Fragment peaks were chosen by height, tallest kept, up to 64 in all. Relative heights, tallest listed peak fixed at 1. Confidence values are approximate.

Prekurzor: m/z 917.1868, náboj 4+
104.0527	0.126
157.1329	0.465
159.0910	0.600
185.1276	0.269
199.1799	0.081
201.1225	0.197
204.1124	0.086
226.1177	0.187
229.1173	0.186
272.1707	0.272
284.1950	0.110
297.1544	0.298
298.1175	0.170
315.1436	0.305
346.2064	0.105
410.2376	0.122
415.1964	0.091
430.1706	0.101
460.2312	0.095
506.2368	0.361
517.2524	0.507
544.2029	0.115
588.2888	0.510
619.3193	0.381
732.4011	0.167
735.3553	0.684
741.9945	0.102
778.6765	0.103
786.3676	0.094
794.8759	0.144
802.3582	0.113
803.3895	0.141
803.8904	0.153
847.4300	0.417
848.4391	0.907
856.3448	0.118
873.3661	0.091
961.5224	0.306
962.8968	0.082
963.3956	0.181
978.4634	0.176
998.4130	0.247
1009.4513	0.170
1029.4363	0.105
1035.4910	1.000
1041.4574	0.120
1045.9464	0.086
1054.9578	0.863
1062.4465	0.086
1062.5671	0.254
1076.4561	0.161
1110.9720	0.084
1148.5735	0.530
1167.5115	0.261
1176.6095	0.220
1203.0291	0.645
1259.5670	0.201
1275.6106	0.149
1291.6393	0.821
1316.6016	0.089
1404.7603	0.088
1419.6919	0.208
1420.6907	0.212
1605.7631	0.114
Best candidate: AIVDC(+57.02)GFEHPSEVQHEC(+57.02)IPQAILGMDIIC(+57.02)QAK - 0.90
Modified residues: carbamidomethylation on C5, carbamidomethylation on C17 and carbamidomethylation on C29
Error: +0.9 ppm
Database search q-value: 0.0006
Neutral mass: 3664.718 Da
Assignments: y3 = 346.2064, y4 = 506.2368, y5 = 619.3193, y6 = 732.4011, y7 = 847.4300, y8 = 978.4634, y9 = 1035.4910, y10 = 1148.5735, b2 = 185.1276, b3 = 284.1950, b9 = 1029.4363, b17 2+ = 998.4130, b18 2+ = 1054.9578, b20 2+ = 1167.5115, b20 3+ = 778.6765, b21 2+ = 1203.0291, b21 3+ = 802.3582, b22 2+ = 1259.5670, y2-NH3 = 201.1225, b18-H2O 2+ = 1045.9464, a2 = 157.1329, int(PQ) = 226.1177, int(PQA) = 297.1544, int(IPQA) = 410.2376, imm(M) = 104.0527
Likely co-fragmented peptide: VEWQDNTILFAGGMPR (2+, m/z 917.45): b2 = 229.1173, y2 = 272.1707, b3 = 415.1964, y4 = 460.2312, y5 = 517.2524, y6 = 588.2888, y7 = 735.3553, y8 = 848.4391, b7 = 873.3661, y9 = 961.5224, y10 = 1062.5671, y11 = 1176.6095, y12 = 1291.6393, y13 = 1419.6919

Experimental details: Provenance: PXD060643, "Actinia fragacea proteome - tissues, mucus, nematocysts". Sampled organism(s): Actinia fragacea. Recorded for this sample: extract: SDT buffer protein extract, trypsin digest. Cleavage enzyme: trypsin. Data acquired on Q Exactive HF.